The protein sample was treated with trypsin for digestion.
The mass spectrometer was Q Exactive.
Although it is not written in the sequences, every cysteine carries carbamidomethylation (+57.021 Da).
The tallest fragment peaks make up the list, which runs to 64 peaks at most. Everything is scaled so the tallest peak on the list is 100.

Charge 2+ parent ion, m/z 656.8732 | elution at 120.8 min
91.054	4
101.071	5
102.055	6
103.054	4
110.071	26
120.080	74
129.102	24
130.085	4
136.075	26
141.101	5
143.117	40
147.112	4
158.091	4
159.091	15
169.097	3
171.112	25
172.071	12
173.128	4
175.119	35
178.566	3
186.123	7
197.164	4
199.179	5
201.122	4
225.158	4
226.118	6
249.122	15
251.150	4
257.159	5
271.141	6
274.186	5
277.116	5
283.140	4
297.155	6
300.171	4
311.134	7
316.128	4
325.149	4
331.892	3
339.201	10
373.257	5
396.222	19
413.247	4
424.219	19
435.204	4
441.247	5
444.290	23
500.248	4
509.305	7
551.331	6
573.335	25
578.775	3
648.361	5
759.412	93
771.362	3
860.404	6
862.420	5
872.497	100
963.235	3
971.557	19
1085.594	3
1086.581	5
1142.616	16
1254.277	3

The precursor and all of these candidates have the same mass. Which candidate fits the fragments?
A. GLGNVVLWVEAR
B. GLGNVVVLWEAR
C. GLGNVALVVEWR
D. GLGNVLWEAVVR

D, that is, GLGNVLWEAVVR. Looking at matched b and y ions, we get 7 for A, 7 for B, 7 for C and 12 for D.

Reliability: confident
Fragment matches:
102.055  imm(E)
143.117  a2
158.091  y1-NH3
159.091  imm(W)
171.112  b2
172.071  internal-GN
175.119  y1
257.159  y2-NH3
271.141  internal-GNV
274.186  y2
300.171  internal-LW
316.128  internal-WE
325.149  b4-NH3
373.257  y3
413.247  a5
424.219  b5-NH3
441.247  b5
444.290  y4
500.248  internal-LWEA
573.335  y5
648.361  prec-NH3^2
759.412  y6
872.497  y7
971.557  y8
1085.594  y9
1142.616  y10